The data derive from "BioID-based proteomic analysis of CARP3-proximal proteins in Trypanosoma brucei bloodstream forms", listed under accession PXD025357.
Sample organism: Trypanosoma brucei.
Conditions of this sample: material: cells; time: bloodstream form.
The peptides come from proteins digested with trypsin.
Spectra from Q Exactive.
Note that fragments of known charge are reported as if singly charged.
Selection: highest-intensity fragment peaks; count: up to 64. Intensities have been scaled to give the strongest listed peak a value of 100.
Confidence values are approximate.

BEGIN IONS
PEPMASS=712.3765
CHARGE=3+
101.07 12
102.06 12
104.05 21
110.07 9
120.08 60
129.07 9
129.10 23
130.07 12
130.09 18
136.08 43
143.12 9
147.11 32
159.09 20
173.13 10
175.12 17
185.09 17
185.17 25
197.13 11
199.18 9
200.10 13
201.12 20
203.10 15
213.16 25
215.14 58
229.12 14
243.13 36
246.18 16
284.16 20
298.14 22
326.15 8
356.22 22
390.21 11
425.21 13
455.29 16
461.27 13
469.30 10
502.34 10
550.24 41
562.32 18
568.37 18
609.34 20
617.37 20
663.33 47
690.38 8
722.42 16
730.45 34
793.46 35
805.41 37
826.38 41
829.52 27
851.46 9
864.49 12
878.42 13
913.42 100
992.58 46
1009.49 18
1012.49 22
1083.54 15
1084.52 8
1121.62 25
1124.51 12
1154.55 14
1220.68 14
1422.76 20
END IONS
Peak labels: y1 = 147.11, y2 = 246.18, y4 = 461.27, y5 = 562.32, y6 = 690.38, y7 = 805.41, y9 = 1009.49, y10 = 1124.51, b2 = 213.16, b4 = 455.29, b5 = 568.37, y1-H2O = 129.10, y1-NH3 = 130.09, a2 = 185.17, int(LIE) = 356.22, int(LIEL) = 469.30, imm(Q) = 101.07, imm(E) = 102.06, imm(M) = 104.05, imm(F) = 120.08
Best hit: VLIELLAQMDGFDQTTNVK (confidence 99%)
Monoisotopic mass: 2134.0980 Da; Precursor mass error: +4.5 ppm; Taxon: Trypanosoma brucei; Neutral mass: 2134.108 Da